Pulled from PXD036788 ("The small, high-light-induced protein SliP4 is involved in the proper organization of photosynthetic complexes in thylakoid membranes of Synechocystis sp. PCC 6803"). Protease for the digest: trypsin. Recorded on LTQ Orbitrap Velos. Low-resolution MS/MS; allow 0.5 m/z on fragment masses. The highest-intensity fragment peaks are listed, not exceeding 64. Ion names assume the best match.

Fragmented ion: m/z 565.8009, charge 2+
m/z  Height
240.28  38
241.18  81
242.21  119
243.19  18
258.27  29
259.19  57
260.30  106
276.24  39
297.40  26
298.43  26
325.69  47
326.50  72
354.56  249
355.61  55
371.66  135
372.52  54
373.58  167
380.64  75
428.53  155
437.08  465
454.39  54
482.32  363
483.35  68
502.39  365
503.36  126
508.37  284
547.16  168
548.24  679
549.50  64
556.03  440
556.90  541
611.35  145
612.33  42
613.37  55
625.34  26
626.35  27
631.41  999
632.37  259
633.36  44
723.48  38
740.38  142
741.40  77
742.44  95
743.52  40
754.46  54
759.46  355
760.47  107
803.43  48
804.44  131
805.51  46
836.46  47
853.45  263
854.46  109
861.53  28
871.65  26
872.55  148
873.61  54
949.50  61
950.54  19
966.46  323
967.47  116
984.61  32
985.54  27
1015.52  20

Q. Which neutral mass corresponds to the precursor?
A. 1129.587 Da, obtained as 2 × (m/z − 1.00728).

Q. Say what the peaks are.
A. y(2) 260.30, y(4) 502.39, y(5) 631.41, y(6) 759.46, y(7) 872.55, y(7)²⁺ 437.08, b(2) 259.19, y(2)-H2O 242.21, y(5)-H2O 613.37, y(6)-NH3 742.44, b(2)-H2O 241.18, b(4)-H2O 482.32, b(5)-H2O 611.35, b(6)-H2O 740.38, b(7)-H2O 853.45, b(8)-H2O 966.46, precursor-H2O²⁺ 556.90, y(4) 13C 503.36, y(5) 13C 632.37, y(6)-NH3 13C 743.52, y(6) 13C 760.47, y(7) 13C 873.61

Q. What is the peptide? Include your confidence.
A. EELQEELLK
Match confidence: confident